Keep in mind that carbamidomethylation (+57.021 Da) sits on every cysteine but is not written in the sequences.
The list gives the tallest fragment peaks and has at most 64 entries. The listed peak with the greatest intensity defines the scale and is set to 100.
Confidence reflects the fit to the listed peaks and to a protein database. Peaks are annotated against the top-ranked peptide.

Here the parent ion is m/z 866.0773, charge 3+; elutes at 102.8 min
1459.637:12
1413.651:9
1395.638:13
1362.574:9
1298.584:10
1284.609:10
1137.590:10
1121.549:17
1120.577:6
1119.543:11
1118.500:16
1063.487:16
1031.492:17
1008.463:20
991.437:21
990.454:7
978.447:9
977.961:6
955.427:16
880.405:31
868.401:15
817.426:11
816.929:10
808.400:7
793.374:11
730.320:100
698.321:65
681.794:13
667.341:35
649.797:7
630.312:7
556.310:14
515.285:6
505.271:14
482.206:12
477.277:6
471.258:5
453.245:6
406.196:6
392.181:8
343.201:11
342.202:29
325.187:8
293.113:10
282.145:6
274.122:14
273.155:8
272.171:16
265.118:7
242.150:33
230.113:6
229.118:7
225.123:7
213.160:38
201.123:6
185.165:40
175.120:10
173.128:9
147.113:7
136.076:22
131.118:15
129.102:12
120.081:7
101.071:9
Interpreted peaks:
  175.12 y1 +R
  406.20 y6²⁺
  868.40 y7 +G
  955.43 y8 +S
  1118.50 y9 +Y
  1362.57 y11 +PM(+15.99)
  681.79 y11²⁺
  1459.64 y12 +P
  730.32 y12²⁺
  1063.49 y19²⁺
  242.15 b2 +LQ
  343.20 b3 +T
  471.26 b4 +Q
  1137.59 b11
  793.37 y6-H2O
  1298.58 y11-CH4SO
  649.80 y11-CH4SO²⁺
  1395.64 y12-CH4SO
  698.32 y12-CH4SO²⁺
  1031.49 y19-CH4SO²⁺
  225.12 b2-NH3
  325.19 b3-H2O
  453.25 b4-H2O
  1120.58 b11-NH3
  282.15 internal-PPS
  101.07 Imm-Q
  120.08 Imm-F
  136.08 Imm-Y
Proposed sequence: LQTQPPSLSGQPPM(+15.99)YSGTLDCFR (fairly high, 90%)
Monoisotopic mass: 2595.2098 Da
Share of listed intensity explained: 49%
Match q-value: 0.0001
Protein match: Mitochondrial carnitine/acylcarnitine carrier protein (Slc25a20, Q9Z2Z6)
Residues: 38-60

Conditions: Sample origin: Mus musculus. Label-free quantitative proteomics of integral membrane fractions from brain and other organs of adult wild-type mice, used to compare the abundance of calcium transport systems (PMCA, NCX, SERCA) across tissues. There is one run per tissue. Experimental condition: genotype: wild type; material: skeletal muscle; extract: integral membrane fraction (carbonate-extracted); time: adult. Enzyme: trypsin.